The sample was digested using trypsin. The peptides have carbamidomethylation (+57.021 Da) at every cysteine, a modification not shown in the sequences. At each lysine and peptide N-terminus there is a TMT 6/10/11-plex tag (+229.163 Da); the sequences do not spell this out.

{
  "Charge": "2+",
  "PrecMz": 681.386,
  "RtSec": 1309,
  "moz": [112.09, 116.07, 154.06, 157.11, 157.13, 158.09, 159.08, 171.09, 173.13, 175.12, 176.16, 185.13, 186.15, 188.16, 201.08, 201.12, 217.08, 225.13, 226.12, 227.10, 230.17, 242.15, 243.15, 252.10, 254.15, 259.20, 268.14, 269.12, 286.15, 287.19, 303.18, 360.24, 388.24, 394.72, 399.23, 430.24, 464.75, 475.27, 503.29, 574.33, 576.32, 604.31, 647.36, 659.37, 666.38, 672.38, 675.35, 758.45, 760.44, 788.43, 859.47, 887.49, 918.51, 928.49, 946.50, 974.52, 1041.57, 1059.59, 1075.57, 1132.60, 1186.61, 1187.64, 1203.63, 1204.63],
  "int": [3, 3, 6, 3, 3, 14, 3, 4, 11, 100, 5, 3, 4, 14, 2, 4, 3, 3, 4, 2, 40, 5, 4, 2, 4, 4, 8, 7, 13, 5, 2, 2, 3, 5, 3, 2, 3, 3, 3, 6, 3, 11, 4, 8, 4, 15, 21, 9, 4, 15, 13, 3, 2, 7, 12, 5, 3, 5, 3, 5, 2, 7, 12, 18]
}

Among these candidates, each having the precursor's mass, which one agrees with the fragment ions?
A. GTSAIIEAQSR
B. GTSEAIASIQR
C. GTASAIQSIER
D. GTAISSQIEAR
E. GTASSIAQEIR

The answer is B.

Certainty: 99%
What each peak is: 112.09 is immonium R-17 | 157.11 is y_1-18 | 157.13 is int AI-28 | 158.09 is y_1-17 | 159.08 is int AS | 173.13 is int SI-28 | 175.12 is y_1 | 185.13 is int AI | 201.08 is int EA | 201.12 is int SI | 217.08 is int SE | 230.17 is intact tag | 242.15 is int IQ | 259.20 is a_1 | 286.15 is y_2-17 | 287.19 is b_1 | 303.18 is y_2 | 360.24 is a_2 | 388.24 is b_2 | 399.23 is y_3-17 | 475.27 is b_3 | 503.29 is y_4 | 574.33 is y_5 | 576.32 is a_4 | 604.31 is b_4 | 647.36 is a_5 | 672.38 is precursor-18^2 | 675.35 is b_5 | 758.45 is y_7 | 760.44 is a_6 | 788.43 is b_6 | 859.47 is b_7 | 887.49 is y_8 | 918.51 is a_8 | 928.49 is b_8-18 | 946.50 is b_8 | 974.52 is y_9 | 1041.57 is b_9-18 | 1059.59 is b_9 | 1075.57 is y_10 | 1187.64 is b_10